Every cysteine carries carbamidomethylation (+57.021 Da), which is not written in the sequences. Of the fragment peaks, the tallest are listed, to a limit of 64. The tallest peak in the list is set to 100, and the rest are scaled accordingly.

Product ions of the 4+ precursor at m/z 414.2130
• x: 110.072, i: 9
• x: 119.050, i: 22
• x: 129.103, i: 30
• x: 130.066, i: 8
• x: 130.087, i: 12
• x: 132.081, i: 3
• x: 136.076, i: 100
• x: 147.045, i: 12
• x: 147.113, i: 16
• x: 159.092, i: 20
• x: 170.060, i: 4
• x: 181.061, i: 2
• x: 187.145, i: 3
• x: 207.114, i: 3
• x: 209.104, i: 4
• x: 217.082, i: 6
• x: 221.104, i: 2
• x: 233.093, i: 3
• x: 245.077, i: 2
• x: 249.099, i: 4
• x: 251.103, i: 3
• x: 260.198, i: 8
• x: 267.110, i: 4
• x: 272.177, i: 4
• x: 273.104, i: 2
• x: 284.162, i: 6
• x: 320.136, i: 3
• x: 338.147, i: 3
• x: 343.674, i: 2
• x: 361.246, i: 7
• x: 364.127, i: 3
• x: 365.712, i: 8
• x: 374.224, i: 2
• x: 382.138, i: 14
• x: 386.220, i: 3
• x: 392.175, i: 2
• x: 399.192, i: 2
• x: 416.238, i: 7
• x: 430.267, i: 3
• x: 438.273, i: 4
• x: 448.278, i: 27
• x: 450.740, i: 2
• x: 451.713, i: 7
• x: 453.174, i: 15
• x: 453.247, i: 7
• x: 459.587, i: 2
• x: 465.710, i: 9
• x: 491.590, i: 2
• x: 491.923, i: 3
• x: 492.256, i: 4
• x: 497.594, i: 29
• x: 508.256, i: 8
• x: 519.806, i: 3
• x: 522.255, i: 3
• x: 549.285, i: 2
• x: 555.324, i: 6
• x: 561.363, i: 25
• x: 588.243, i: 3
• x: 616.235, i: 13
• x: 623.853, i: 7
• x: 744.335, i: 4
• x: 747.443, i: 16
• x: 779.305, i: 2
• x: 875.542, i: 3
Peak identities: 147.113 -> y1, 260.198 -> y2, 361.246 -> y3, 448.278 -> y4, 561.363 -> y5, 747.443 -> y6, 374.224 -> y6^2, 875.542 -> y7, 438.273 -> y7^2, 519.806 -> y8^2, 555.324 -> y9^2, 623.853 -> y10^2, 416.238 -> y10^3, 497.594 -> y12^3, 273.104 -> b4^2, 616.235 -> b5, 779.305 -> b6, 129.103 -> y1-H2O, 130.087 -> y1-NH3, 430.267 -> y4-H2O, 272.177 -> y5-H2O^2, 365.712 -> y6-NH3^2, 251.103 -> a2, 588.243 -> a5, 209.104 -> internal-HA, 217.082 -> internal-DE-CO, 245.077 -> internal-DE, 249.099 -> internal-EH-H2O, 267.110 -> internal-EH, 320.136 -> internal-EHA-H2O, 338.147 -> internal-EHA, 364.127 -> internal-DEH-H2O, 382.138 -> internal-DEH, 453.174 -> internal-DEHA, 549.285 -> internal-AYKW, 110.072 -> imm. H, 136.076 -> imm. Y, 159.092 -> imm. W
Best match: YDEHAYKWLSTLK
Assignment confidence: very high, 99%
Modified residues: none | Formula: C78H112N18O22 | Calculated mass: 1652.8199 Da | Mass error: +1.8 ppm | Neutral mass: 1652.823 Da

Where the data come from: The analysed material came from Homo sapiens. Proteolysis: trypsin. Fragmentation type: HCD.